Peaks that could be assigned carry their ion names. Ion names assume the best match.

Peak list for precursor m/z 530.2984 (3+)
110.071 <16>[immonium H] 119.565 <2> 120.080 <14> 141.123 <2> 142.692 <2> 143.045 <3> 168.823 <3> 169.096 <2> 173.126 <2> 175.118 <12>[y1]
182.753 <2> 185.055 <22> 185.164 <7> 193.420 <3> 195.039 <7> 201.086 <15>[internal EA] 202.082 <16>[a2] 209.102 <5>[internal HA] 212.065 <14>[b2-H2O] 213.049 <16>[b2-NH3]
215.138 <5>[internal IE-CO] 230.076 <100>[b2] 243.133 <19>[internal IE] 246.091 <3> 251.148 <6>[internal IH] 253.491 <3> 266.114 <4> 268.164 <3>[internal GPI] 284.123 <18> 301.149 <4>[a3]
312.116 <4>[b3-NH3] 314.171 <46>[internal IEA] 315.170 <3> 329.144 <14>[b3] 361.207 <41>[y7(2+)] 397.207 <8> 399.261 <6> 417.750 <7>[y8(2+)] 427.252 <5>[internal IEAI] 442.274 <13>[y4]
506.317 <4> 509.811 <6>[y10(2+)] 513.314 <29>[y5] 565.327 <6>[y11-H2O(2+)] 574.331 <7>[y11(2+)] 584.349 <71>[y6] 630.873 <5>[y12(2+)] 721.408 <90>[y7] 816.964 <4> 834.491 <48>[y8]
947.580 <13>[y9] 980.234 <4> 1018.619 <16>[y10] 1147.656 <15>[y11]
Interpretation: DNVIEAIIHAAGPIR, probability 99%
Mods: none | Elemental formula: C70H117N21O21 | Calculated monoisotopic mass: 1587.8733 Da | Mass error: +0.1 ppm | Share of listed intensity explained: 84% | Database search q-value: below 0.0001 | Residues the ladder does not order: D1-N2, G12-I14

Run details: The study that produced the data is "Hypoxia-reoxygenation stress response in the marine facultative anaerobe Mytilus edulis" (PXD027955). The material is from Mytilus edulis. Experimental condition: material: digestive gland mitochondria; extract: phosphoprotein enrichment; treatment: normoxic control. The protein sample was treated with trypsin for digestion. The measurements were made on Q Exactive.